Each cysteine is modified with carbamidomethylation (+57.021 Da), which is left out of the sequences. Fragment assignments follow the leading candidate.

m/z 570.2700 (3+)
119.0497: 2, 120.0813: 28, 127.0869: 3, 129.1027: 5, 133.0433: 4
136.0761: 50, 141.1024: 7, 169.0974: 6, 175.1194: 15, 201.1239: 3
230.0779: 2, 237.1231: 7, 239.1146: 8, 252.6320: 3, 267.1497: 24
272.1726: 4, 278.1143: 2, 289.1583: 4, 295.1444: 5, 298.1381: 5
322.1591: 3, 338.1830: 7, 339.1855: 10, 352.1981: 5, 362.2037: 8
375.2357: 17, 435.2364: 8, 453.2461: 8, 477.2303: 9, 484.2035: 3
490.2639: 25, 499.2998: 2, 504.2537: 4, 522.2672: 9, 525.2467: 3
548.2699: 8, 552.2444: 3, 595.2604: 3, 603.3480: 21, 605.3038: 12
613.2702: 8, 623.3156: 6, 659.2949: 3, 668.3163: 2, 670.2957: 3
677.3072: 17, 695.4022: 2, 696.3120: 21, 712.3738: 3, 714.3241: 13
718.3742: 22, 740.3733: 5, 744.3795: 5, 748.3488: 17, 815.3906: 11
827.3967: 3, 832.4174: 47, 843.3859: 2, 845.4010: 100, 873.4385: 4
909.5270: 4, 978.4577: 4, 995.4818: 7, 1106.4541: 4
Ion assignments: {"175.12": "y1+", "375.24": "y3+", "490.26": "y4+", "603.35": "y5+", "718.37": "y6+", "832.42": "y7+", "995.48": "y8+", "239.11": "b2+", "352.20": "b3+", "453.25": "b4+", "714.32": "b6+", "1106.45": "b9+", "237.12": "y4-NH3++", "815.39": "y7-NH3+", "978.46": "y8-NH3+", "670.30": "y11-H2O++", "435.24": "b4-H2O+", "298.14": "b5-H2O++", "696.31": "b6-H2O+", "201.12": "int TV", "230.08": "int ND", "278.11": "int YN", "133.04": "imm C(cam)", "136.08": "imm Y"}
Proposed peptide: HTLTCTYNDLDTVR, secure
PTMs: only the fixed ones
Mass error: -0.3 ppm
Explained intensity: 47%
Cleavages seen: 10 of 13
Protein: Glutamate-1-semialdehyde 2,1-aminomutase (hemL, A0A4Q2EBH2)
Neutral mass: 1707.788 Da
Stretches of unproven order: H1-T2, C5-T6, T12-V13

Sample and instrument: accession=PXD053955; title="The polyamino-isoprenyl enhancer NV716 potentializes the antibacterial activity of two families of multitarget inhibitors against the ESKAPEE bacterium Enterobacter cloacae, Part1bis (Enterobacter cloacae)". The analysed material came from Enterobacter cloacae. Protein digestion was performed with trypsin. These spectra were measured on Q Exactive Plus. The peak lists were processed by MaxQuant, which moves fragments of known charge to their 1+ m/z.